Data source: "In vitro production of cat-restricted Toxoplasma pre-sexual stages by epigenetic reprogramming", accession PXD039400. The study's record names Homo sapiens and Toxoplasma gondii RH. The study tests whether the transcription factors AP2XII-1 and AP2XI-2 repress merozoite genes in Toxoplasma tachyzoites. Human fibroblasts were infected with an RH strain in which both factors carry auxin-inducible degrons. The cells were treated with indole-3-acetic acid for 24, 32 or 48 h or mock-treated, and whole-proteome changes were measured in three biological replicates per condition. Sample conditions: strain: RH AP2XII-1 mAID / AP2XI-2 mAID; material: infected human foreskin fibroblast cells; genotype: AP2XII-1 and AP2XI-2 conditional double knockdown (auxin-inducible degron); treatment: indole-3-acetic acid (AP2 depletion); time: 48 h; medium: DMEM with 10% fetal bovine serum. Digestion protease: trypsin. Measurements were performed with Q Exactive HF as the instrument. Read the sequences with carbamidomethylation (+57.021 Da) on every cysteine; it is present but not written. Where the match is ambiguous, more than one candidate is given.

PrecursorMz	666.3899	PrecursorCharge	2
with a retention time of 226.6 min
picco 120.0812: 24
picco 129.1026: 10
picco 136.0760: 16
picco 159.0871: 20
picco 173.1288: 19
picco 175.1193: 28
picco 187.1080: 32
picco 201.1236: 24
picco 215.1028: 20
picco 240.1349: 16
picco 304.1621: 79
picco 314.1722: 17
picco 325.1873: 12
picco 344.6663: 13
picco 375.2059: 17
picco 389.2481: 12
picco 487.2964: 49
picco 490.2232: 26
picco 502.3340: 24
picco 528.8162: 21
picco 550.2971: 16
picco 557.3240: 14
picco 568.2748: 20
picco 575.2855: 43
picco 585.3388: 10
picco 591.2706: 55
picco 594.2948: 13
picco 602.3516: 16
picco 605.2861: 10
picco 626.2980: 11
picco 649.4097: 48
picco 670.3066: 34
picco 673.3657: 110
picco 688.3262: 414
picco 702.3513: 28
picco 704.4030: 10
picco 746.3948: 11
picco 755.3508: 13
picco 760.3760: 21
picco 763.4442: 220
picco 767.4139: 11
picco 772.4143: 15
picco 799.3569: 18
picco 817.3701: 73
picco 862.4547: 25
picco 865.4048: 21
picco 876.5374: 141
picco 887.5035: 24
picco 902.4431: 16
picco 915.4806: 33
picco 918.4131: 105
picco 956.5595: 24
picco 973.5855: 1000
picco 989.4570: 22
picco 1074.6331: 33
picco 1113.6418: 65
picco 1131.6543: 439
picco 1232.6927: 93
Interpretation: VTGTPLNFLLTR
Probability: 99%
Calculated monoisotopic mass: 1330.7609 Da | Explained intensity: 62% | Measured neutral mass: 1330.765 Da | Order taken from the database: L10-T11
Interpreted peaks: 120.0812 [F immonium]; 173.1288 [a2]; 175.1193 [y1]; 201.1236 [b2]; 240.1349 [b3-H2O]; 325.1873 [PLN internal]; 375.2059 [LNF internal]; 389.2481 [y3]; 487.2964 [y8++]; 502.3340 [y4]; 528.8162 [y9-H2O++]; 557.3240 [y10-H2O++]; 585.3388 [PLNFL internal]; 649.4097 [y5]; 763.4442 [y6]; 876.5374 [y7]; 956.5595 [y8-NH3]; 973.5855 [y8]; 1074.6331 [y9]; 1113.6418 [y10-H2O]; 1131.6543 [y10]; 1232.6927 [y11]